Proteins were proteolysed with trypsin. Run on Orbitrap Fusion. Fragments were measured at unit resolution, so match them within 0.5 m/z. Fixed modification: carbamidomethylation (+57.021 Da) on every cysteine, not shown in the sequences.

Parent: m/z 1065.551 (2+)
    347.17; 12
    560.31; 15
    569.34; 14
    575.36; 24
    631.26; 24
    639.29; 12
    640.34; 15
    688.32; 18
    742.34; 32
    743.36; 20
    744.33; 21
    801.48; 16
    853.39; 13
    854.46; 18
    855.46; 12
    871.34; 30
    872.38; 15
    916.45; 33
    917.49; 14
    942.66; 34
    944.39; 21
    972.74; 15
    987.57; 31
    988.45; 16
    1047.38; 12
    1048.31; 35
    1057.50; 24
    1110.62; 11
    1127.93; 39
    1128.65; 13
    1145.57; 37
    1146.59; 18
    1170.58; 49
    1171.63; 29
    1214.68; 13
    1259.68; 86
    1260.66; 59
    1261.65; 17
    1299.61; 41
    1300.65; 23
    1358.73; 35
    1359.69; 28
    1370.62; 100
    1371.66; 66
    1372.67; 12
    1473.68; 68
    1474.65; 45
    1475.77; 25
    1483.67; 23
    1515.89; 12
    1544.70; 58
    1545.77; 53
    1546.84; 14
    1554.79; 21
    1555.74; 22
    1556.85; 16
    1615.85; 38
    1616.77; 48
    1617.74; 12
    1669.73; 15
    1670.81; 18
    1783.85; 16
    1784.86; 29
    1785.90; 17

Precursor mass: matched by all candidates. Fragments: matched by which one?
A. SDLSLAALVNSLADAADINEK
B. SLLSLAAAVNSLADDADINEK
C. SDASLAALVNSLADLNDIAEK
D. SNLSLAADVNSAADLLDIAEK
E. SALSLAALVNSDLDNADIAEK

D

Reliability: 99%
Annotated peaks: y12 at 1259.68, y14 at 1473.68, y12 isotope at 1260.66, y15 at 1544.70, y15 isotope at 1545.77, y16 isotope at 1616.77, y14 isotope at 1474.65, y16 at 1615.85, y11 at 1145.57, y13 at 1358.73, y8 at 916.45, y9 at 987.57, b9 at 871.34, y13 isotope at 1359.69, y5 at 575.36, b16 at 1555.74, a8 at 744.33, y6 at 688.32, b9-NH3 at 854.46, y11 isotope at 1146.59, b17 at 1670.81, y9 isotope at 988.45, b18 at 1783.85, b16 isotope at 1556.85, y7 at 801.48, b9 isotope at 872.38, b7-NH3 at 640.34, b6-NH3 at 569.34, y8 isotope at 917.49, b9-H2O at 853.39, b13 at 1214.68, b9-NH3 isotope at 855.46, b7-H2O at 639.29, y3 at 347.17